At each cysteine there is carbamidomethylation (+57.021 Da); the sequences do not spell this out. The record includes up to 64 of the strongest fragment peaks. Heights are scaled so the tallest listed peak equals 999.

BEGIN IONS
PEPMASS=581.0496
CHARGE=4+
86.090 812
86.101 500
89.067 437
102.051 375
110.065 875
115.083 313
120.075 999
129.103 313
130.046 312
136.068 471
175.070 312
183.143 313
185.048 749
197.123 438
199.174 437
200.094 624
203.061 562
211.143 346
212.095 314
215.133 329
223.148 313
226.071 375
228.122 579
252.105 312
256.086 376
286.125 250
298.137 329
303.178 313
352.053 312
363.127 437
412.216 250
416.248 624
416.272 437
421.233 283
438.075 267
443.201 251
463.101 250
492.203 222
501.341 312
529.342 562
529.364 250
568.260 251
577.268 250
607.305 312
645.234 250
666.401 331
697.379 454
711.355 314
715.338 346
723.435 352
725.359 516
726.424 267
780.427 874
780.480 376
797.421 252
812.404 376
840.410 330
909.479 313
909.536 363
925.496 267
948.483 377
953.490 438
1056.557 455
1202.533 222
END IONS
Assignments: y3 = 303.178, y5 = 529.342, y6 = 666.401, y7 = 723.435, y9 = 909.479, y10 = 1056.557, y17^2+ = 948.483, b8 = 925.496, b17^2+ = 953.490
Leading candidate: AQLIDVREPNEFEGGHILGAR
How sure: fairly high
Modifications: none
Molecular formula: C101H161N31O32
Calculated monoisotopic mass: 2320.1924 Da
Explained intensity: 13%
Backbone bonds with an ion: 9 of 20
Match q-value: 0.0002
From protein: Uncharacterized protein YqhL (yqhL, P54510)
Position in protein: 43-63
Taxon: Bacillus subtilis
Observed mass: 2320.169 Da

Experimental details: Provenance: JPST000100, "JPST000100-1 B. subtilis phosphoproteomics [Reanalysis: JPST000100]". Species sampled: Bacillus subtilis. For digestion, trypsin was used. The data come from TripleTOF 5600.